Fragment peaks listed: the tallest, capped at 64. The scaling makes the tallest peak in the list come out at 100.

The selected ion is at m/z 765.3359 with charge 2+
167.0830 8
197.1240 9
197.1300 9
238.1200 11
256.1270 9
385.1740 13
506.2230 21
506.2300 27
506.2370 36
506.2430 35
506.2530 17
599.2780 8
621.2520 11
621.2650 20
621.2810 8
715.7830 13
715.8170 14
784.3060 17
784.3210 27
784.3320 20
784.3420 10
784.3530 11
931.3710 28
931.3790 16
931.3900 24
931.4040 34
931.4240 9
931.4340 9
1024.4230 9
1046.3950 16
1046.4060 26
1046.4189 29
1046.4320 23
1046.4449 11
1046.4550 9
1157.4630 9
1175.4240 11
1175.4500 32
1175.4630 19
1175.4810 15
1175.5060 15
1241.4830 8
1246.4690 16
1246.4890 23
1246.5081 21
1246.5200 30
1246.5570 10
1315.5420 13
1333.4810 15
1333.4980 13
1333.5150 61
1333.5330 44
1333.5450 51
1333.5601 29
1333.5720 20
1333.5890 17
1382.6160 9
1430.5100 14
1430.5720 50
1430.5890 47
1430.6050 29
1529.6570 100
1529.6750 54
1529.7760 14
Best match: VPSAEDFYDCRVE - firm, 99%
Mods: none | Precursor mass error: +4.5 ppm | Matched intensity: 33% | Bonds covered: 10 of 12 | Protein match: HLA class II histocompatibility antigen, DP alpha 1 chain (HLA-DPA1, P20036) | Position in protein: 185-197 | Residues the ladder does not order: C10-V12
Interpreted peaks: {"b2": 197.1300, "int(PSA-H2O)": 238.1200, "int(PSA)": 256.1270, "int(PSAE)": 385.1740, "y4": 506.2370, "b6": 599.2780, "y5": 621.2650, "y6": 784.3320, "y7": 931.4040, "b9": 1024.4230, "y8": 1046.4189, "y9-H2O": 1157.4630, "y9": 1175.4630, "y10": 1246.5081, "y11-H2O": 1315.5420, "y11": 1333.5330, "b12": 1382.6160, "y12": 1430.5890, "prec": 1529.6570}

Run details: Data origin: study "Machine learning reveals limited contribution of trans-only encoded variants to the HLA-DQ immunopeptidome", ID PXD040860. Organism(s): Homo sapiens. Sample details: run type: fraction series; strain: IHW09084; material: HLA-homozygous B lymphoblastoid cells; medium: RPMI with 15% fetal bovine serum and sodium pyruvate; extract: HLA-DQ-bound peptides (SPVL3 antibody affinity eluate); fraction: RP-HPLC fraction 21. No protease step here; the peptides were measured undigested. Data acquired on TripleTOF 5600.